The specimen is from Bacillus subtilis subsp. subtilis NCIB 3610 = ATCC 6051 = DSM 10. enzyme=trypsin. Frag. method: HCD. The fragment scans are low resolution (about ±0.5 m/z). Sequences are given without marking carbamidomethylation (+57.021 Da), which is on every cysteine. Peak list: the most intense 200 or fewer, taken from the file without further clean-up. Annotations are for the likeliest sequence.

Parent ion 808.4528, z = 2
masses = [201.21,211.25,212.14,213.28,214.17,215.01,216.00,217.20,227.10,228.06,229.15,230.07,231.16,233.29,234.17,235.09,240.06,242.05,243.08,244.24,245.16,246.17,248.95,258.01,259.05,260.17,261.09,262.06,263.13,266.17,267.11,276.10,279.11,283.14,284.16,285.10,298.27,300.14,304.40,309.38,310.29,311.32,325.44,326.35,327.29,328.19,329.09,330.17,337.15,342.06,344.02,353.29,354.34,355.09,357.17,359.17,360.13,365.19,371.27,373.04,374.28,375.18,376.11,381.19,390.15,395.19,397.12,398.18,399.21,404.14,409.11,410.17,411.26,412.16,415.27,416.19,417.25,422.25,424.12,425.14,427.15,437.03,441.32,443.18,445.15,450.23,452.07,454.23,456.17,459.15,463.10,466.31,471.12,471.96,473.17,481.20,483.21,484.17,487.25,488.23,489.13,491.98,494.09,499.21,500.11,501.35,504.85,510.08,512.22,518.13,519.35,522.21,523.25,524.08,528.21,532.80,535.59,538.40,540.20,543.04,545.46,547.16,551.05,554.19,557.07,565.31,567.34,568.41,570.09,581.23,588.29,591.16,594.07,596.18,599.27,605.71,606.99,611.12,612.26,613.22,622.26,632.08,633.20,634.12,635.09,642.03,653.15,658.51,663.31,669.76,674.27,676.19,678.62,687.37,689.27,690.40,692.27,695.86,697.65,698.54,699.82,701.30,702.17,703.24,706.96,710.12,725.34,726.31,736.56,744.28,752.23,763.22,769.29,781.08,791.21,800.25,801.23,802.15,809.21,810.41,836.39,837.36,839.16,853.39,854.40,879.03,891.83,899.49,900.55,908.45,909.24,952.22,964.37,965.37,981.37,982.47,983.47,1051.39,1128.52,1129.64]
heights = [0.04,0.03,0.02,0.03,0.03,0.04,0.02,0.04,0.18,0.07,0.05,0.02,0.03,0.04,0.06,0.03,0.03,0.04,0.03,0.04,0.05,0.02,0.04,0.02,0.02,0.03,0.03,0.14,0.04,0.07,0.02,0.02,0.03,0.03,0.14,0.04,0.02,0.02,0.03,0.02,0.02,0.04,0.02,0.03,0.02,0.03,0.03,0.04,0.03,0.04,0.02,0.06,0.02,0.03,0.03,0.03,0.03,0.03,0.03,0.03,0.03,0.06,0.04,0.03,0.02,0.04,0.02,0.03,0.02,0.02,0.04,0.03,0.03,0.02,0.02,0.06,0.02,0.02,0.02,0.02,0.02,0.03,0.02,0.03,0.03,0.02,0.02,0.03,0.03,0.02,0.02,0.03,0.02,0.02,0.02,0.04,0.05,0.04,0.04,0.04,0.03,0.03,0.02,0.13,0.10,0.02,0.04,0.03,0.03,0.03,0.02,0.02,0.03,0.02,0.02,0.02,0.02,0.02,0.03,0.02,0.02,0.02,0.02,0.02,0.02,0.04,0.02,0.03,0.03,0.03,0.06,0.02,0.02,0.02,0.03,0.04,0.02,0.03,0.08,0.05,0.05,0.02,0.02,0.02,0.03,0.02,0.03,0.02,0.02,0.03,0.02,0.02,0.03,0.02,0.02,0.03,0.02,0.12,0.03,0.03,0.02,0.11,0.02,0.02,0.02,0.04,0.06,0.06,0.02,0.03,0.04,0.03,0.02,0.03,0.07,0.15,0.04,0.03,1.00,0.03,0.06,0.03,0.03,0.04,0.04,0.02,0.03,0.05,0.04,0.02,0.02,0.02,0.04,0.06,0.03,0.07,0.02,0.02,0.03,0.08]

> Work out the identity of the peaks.
284.16 = y2 +HK | 412.16 = y3 +Q | 499.21 = y4 +S | 612.26 = y5 +L | 725.34 = y6 +L | 853.39 = y7 +Q | 1128.52 = y9 +FQ | 622.26 = y10++ +N | 227.10 = b2 +IL | 488.23 = b4 +FN | 266.17 = y2-H2O

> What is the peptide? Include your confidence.
ILFNFQQLLSQHK
Chance of being right: 0.99

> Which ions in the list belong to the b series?
b2 and b4.

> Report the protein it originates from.
Malonate-semialdehyde dehydrogenase (iolA, P42412), residues 71 to 83.